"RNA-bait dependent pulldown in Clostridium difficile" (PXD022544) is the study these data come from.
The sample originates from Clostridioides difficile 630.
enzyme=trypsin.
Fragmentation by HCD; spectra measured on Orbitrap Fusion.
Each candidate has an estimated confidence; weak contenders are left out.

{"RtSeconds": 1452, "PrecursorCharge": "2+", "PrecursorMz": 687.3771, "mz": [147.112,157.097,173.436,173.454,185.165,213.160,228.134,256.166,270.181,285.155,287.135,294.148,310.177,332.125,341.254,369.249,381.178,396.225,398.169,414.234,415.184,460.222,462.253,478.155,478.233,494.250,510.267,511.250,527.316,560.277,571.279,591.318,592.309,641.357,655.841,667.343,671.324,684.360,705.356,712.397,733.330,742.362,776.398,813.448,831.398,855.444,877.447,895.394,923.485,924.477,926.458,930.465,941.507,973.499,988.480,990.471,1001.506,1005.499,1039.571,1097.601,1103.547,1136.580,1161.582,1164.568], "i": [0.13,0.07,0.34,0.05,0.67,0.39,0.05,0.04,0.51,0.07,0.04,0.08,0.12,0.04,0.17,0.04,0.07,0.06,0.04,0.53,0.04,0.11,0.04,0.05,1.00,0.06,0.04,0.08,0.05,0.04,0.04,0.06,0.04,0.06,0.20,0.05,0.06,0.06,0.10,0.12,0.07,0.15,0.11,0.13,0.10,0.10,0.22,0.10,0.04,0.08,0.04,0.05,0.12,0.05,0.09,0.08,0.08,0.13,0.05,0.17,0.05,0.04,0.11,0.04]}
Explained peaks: 147.11 -> y1 +K; 294.15 -> y2 +M[Oxidation]; 381.18 -> y3 +S; 478.23 -> y4 +P; 591.32 -> y5 +I; 705.36 -> y6 +N; 776.40 -> y7 +A; 877.45 -> y8 +T; 1005.50 -> y9 +Q; 1161.58 -> y11 +GV; 213.16 -> b2 +IV; 270.18 -> b3 +G; 369.25 -> b4 +V; 414.23 -> y4-CH4SO; 460.22 -> y4-H2O; 527.32 -> y5-CH4SO; 641.36 -> y6-CH4SO; 712.40 -> y7-CH4SO; 813.45 -> y8-CH4SO; 941.51 -> y9-CH4SO; 988.48 -> y9-NH3; 494.25 -> y9-H2O^2; 185.17 -> a2; 341.25 -> a4; 157.10 -> internal-VG; 228.13 -> internal-VQ; 256.17 -> internal-VGV; 285.16 -> internal-GVQ; 287.14 -> internal-TAN; 332.13 -> internal-PSM[Oxidation]; 396.23 -> internal-ANIP
Matches:
  IVGVQTANIPSM[Oxidation]K	high, 99%
Calculated monoisotopic mass: 1372.7384 Da; Share of listed intensity explained: 68%; Cleavages seen: 11 of 12; From protein: L-threonine dehydratase catabolic TdcB (tdcB, Q182J9); Location: 201-213; Organism: Clostridioides difficile; Residues the ladder does not order: I1-V2